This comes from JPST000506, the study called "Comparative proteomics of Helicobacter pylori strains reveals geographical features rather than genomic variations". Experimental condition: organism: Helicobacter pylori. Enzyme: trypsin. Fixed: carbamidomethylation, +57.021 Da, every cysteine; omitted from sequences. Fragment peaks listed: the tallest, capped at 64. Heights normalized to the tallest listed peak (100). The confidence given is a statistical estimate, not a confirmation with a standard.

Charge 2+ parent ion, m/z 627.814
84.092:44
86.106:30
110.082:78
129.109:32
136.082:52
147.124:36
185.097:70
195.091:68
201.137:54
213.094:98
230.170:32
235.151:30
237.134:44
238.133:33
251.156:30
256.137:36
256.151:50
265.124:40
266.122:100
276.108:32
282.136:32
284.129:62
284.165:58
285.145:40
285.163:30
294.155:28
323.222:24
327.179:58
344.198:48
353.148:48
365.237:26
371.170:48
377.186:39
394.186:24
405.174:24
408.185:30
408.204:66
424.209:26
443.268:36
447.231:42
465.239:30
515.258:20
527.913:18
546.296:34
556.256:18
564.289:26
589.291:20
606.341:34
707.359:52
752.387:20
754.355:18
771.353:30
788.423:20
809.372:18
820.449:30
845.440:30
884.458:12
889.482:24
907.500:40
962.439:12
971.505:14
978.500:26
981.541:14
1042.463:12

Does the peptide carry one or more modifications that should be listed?
Reportable modification: yes; oxidation on M10.

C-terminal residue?
K (lysine).

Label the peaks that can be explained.
294.155 is y2 | 408.185 is y3 | 771.353 is y6 | 884.458 is y7 | 971.505 is y8 | 213.094 is b2 | 284.129 is b3 | 371.170 is b4 | 344.198 is y3-CH4SO | 443.268 is y4-CH4SO | 606.341 is y5-CH4SO | 754.355 is y6-NH3 | 377.186 is y6-H2O^2 | 907.500 is y8-CH4SO | 266.122 is b3-H2O | 353.148 is b4-H2O | 185.097 is a2 | 256.137 is a3 | 465.239 is int(SITY)

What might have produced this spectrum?
DPASITYVNM(ox)K 0.99